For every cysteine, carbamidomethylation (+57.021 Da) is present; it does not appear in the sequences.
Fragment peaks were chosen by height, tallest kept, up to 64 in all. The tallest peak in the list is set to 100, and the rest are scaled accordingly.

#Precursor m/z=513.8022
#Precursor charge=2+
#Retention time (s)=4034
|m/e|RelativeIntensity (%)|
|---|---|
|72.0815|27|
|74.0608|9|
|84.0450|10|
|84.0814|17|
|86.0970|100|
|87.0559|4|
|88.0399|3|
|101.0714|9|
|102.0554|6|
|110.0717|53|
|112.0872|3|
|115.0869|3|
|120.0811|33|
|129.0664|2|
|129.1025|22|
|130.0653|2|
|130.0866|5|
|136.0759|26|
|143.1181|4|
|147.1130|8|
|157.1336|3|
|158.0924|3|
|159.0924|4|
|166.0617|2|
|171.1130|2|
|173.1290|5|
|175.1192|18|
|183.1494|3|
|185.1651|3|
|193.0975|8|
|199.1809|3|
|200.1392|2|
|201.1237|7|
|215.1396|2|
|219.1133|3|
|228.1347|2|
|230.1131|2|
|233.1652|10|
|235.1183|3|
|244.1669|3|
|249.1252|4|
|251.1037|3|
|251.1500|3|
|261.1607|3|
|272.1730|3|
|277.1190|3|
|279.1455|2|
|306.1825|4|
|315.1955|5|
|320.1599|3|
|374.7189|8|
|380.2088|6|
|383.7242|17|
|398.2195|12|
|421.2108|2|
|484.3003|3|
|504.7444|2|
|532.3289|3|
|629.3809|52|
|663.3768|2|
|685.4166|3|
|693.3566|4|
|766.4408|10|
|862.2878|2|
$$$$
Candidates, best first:
1. FIHPLMIR, probability 90%
Mass error: +5.3 ppm
Intensity explained: 56%
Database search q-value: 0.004
Taxon: Homo sapiens
Specificity: one end was not made by the enzyme
Stretches of unproven order: F1-I2, L5-I7
Fragment annotation:
| m/z | ion |
|---|---|
| 175.12 | y1 |
| 532.33 | y4 |
| 629.38 | y5 |
| 315.20 | y5(2+) |
| 766.44 | y6 |
| 383.72 | y6(2+) |
| 261.16 | b2 |
| 398.22 | b3 |
| 158.09 | y1-17 |
| 380.21 | b3-18 |
| 233.17 | a2 |
| 235.12 | int HP |
| 251.15 | int IH |
| 86.10 | Imm-L/I |
| 110.07 | Imm-H |
| 112.09 | Imm-R-17 |
| 120.08 | Imm-F |

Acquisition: The specimen is from Homo sapiens. The sample was digested using trypsin. The measurements used Q Exactive HF as the mass spectrometer and HCD for fragmentation.